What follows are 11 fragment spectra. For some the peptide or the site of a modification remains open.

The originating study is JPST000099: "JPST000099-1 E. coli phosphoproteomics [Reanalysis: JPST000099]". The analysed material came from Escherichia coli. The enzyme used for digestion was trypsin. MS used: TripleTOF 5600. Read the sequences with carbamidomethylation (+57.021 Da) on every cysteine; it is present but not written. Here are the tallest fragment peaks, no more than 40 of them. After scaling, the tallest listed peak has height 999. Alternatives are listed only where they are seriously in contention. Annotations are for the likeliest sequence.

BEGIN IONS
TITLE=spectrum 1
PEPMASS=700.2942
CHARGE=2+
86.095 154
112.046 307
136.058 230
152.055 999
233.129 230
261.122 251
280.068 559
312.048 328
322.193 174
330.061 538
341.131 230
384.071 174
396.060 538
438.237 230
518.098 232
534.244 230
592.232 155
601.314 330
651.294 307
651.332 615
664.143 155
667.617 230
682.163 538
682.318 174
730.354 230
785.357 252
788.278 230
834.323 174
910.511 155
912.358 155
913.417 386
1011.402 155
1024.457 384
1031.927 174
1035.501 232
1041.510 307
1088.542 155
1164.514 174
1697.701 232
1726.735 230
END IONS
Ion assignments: 913.42: y_8-H3PO4, 651.29: parent-H3PO4++, 261.12: b_2, 233.13: a_2, 438.24: y_4, 730.35: y_6, 1011.40: y_8, 86.10: immonium L/I
Proposed sequence: M(+15.99)LQS(+79.97)NEYFSGK, probability 0.80 or M(+15.99)LQSNEYFS(+79.97)GK, probability 0.05
Localization is not certain.

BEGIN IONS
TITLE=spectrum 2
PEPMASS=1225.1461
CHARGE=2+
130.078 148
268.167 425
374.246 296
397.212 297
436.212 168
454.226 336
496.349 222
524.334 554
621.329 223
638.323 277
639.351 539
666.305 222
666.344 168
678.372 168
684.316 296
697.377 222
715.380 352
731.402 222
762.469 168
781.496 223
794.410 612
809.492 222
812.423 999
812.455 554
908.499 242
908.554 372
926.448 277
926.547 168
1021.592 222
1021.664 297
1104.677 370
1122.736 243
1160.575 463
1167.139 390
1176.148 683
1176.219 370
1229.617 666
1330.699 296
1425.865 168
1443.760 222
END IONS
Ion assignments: 812.42: y_8, 1176.15: parent-H3PO4++, 1229.62: y_12-H3PO4, 794.41: y_8-H2O, 639.35: b_7, 268.17: internal GPL, 715.38: y_7, 397.21: internal PLAD, 374.25: y_4, 926.45: y_9, 621.33: b_7-H2O, 1021.59: b_11, 1443.76: y_14-H3PO4, 678.37: b_8-H2O
Proposed sequence: KGGPLADGIVITPS(+79.97)HNPPEDGGIK, probability 0.40 or KGGPLADGIVIT(+79.97)PSHNPPEDGGIK, probability 0.20
Localization is not certain.

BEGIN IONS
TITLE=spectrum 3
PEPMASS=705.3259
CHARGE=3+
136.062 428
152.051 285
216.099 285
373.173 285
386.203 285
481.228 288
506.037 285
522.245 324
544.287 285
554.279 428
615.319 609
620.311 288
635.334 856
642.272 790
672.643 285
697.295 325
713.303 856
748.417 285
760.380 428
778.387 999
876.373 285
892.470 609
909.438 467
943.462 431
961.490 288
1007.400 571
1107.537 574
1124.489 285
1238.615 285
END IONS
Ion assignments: 778.39: y_7-H3PO4, 635.33: b_6, 713.30: y_6, 642.27: y_5, 615.32: y_6-H3PO4, 892.47: b_9, 1107.54: b_11, 1007.40: y_8, 909.44: y_8-H3PO4, 554.28: b_11++, 522.25: b_5, 961.49: b_10-H2O, 216.10: internal SQ, 544.29: y_5-H3PO4, 748.42: b_7, 876.37: y_7, 1238.62: b_12
Proposed sequence: AANHQIIGSSQMYATAQS(+79.97)R, probability 0.80 or AANHQIIGSSQMYAT(+79.97)AQSR, probability 0.10
Localization is not certain.

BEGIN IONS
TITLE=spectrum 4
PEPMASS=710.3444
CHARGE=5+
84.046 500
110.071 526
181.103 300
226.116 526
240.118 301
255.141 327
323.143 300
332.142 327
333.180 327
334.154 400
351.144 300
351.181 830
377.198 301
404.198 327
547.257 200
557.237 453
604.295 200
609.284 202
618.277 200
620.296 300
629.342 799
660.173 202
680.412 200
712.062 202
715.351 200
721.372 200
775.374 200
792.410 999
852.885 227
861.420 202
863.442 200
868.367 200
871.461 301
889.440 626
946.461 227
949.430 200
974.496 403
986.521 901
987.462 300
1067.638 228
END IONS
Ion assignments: 792.41: y_7, 986.52: y_9, 351.18: b_3, 629.34: y_6, 889.44: y_8, 110.07: immonium H, 84.05: immonium E-H2O, 334.15: b_3-NH3, 255.14: y_2-NH3, 404.20: b_4-H2O, 377.20: internal HAPA, 871.46: y_8-H2O, 775.37: b_8
Proposed sequence: VNHAPANAQEHEAARPSPQHQYQPPYASAQPR, probability 0.60

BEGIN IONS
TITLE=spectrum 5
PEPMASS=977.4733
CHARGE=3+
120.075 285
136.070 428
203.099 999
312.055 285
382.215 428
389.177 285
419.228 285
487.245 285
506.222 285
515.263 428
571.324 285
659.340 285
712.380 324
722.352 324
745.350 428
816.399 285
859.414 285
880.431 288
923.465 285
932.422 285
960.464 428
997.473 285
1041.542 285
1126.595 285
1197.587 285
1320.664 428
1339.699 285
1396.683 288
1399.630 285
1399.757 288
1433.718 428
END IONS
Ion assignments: 203.10: y_2, 745.35: internal PQYLQD, 960.46: b_8, 1433.72: b_13, 722.35: b_6, 859.41: b_7
Proposed sequence: YYNPAIHTAAFALPQYLQDALAS(+79.97)QPS, probability 0.30 or YYNPAIHTAAFALPQY(+79.97)LQDALASQPS, probability 0.25
Localization is not certain.

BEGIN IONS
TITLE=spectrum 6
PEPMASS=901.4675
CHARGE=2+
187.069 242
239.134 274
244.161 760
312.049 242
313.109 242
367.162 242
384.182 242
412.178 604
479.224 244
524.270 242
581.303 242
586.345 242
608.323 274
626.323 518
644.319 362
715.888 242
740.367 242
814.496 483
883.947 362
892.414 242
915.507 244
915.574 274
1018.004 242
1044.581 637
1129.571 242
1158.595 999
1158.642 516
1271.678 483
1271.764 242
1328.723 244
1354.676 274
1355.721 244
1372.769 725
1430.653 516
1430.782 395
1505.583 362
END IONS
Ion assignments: 1158.60: y_10, 244.16: y_2, 412.18: b_5-H2O, 626.32: b_7-H2O, 1271.68: y_11, 644.32: b_7, 915.51: y_8, 1355.72: y_12-NH3, 313.11: b_4-H2O, 586.35: y_5, 740.37: b_8-H2O
Proposed sequence: GGDTVTLNETDLTQIPK, probability 0.90

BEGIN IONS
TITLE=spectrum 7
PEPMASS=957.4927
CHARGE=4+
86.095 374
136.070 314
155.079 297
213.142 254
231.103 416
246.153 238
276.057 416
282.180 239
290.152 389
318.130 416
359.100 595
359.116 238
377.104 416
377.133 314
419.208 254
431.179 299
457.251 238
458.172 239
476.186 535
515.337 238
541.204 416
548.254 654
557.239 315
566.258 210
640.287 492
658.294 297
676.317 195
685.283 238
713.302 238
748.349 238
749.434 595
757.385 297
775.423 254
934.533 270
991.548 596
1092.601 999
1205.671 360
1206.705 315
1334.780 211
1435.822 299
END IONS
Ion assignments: 1092.60: y_11, 991.55: y_10, 359.10: b_3-H2O, 749.43: y_7, 476.19: b_4, 86.10: immonium L/I, 1205.67: y_12, 557.24: b_5-H2O, 658.29: b_6-H2O, 934.53: y_9, 458.17: b_4-H2O, 246.15: y_2, 515.34: y_5, 676.32: b_6
Proposed sequence: CDTVVTVPGYFTLPENSEGVILTEITGGQYAVAVAR, probability 0.60

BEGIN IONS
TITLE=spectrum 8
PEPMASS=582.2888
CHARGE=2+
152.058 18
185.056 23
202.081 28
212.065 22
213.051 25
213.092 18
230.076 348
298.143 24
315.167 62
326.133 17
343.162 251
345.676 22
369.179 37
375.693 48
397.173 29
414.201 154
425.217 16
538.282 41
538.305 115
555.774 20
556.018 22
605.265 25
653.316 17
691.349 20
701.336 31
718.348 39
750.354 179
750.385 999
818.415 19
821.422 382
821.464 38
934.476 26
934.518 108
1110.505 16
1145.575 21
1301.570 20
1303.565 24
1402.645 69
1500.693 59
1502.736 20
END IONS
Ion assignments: 750.39: y_6, 821.42: y_7, 230.08: b_2, 343.16: b_3, 414.20: b_4, 538.31: y_4, 934.52: y_8, 315.17: a_3, 375.69: y_6++, 397.17: b_4-NH3, 202.08: a_2, 213.05: b_2-NH3, 212.07: b_2-H2O, 326.13: b_3-NH3, 653.32: y_5, 425.22: y_3
Proposed sequence: DNLAPDLSYR, probability 0.99

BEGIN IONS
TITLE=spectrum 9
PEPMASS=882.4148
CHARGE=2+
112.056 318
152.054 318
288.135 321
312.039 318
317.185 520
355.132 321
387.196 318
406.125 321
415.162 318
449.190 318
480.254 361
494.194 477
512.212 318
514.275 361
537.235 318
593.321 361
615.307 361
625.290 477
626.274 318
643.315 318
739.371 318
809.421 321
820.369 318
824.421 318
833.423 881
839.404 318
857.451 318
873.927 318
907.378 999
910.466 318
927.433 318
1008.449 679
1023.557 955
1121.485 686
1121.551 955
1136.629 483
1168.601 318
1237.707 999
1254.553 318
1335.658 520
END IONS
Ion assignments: 907.38: y_7, 1237.71: y_11-H3PO4, 1023.56: y_9-H3PO4, 833.42: parent-H3PO4++, 1008.45: y_8, 317.19: y_3-H3PO4, 1335.66: y_11, 1136.63: y_10-H3PO4, 625.29: b_7-H2O, 480.25: y_4-H3PO4, 593.32: y_5-H3PO4, 809.42: y_7-H3PO4, 415.16: y_3, 512.21: b_6-H2O, 626.27: b_7-NH3, 643.32: b_7, 739.37: b_8-NH3, 820.37: y_6, 857.45: b_9, 910.47: y_8-H3PO4, 927.43: b_10-NH3, 1168.60: b_12-H2O
Proposed sequence: AGNGETILTSELYTS(+79.97)K, probability 0.70 or AGNGETILTSELYT(+79.97)SK, probability 0.25
Localization is not certain.

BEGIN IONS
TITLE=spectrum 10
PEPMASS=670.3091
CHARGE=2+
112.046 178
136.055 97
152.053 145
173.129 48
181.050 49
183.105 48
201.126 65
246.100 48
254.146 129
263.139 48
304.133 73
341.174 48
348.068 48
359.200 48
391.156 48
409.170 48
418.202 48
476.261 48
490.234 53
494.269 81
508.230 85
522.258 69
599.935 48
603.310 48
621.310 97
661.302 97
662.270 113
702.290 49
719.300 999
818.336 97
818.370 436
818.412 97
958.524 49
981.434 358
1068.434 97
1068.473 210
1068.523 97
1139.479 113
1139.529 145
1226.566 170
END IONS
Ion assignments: 719.30: y_6, 818.37: y_7, 981.43: y_8, 1068.47: y_9, 254.15: b_3-H2O, 662.27: y_5, 1139.48: y_10, 661.30: parent-H2O++, 522.26: b_5, 201.13: b_2, 173.13: a_2, 263.14: internal YV, 359.20: b_4, 418.20: y_3, 603.31: b_6-H2O
Proposed sequence: LSASYVGEDNER, probability 0.99

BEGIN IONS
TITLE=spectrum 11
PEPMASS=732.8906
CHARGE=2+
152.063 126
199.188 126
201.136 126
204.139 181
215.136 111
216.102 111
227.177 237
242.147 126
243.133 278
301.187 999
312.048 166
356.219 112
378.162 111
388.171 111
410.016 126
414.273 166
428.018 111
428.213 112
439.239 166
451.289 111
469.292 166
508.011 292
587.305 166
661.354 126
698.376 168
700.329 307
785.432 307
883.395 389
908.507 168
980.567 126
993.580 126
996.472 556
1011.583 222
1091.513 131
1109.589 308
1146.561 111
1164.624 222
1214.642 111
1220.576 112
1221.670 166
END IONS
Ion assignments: 301.19: y_3, 996.47: y_9, 883.40: y_8, 243.13: b_2, 227.18: internal LL, 1011.58: y_10-H3PO4, 698.38: y_7-H3PO4, 414.27: y_4, 356.22: b_3, 215.14: a_2, 451.29: b_4-H2O
Proposed sequence: ELLLLSNS(+79.97)TLPGK, probability 0.70 or ELLLLSNST(+79.97)LPGK, probability 0.20 or ELLLLS(+79.97)NSTLPGK, probability 0.10
Localization is not certain.